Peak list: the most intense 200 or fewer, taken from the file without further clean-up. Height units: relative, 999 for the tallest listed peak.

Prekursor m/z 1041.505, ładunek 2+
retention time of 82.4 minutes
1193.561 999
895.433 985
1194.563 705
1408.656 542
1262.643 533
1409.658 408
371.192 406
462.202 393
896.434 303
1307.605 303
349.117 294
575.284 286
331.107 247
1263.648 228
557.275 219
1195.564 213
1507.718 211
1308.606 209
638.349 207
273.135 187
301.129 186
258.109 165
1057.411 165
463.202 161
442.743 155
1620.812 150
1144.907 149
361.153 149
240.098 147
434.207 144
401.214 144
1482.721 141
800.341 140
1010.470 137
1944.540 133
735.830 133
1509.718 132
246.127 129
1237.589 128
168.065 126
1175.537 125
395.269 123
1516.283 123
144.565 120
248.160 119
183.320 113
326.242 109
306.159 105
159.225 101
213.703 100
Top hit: TSC[+57.0215]IIVTNPSNPC[+57.0215]GSVFTK [0.99]
Formula: C88H144N24O30S2 | Share of listed intensity explained: 62% | Bonds covered: 9 of 18 | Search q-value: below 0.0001 | Source protein: Tyrosine aminotransferase (tat, A0A8P4GPP5) | Protein positions: 267-285 | Species: Dicentrarchus labrax | Observed mass: 2080.995 Da | Stretches of unproven order: T1-C3, P9-N11, P12-C13, G14-F17, T18-K19
Fragment assignments:
  248.160 y2
  326.242 int. IIV
  331.107 b3-H2O
  349.117 b3
  361.153 int. SC[+57.0215]I
  434.207 a4
  462.202 b4
  463.202 b4 isotope
  557.275 b5-H2O
  575.284 b5
  638.349 y6
  895.433 y8
  896.434 y8 isotope
  1193.561 y11
  1194.563 y11 isotope
  1195.564 y11 2nd isotope
  1307.605 y12
  1308.606 y12 isotope
  1408.656 y13
  1409.658 y13 isotope
  1507.718 y14
  1620.812 y15

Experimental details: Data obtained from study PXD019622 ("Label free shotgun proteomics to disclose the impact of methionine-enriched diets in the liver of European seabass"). Origin (species): Dicentrarchus labrax. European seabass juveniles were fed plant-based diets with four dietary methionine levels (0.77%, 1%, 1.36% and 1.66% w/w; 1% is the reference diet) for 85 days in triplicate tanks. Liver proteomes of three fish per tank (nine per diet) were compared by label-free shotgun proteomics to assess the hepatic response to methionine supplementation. Sample conditions: material: liver; time: 85 days of feeding. The peptides result from digestion with trypsin. The spectra were recorded on Q Exactive.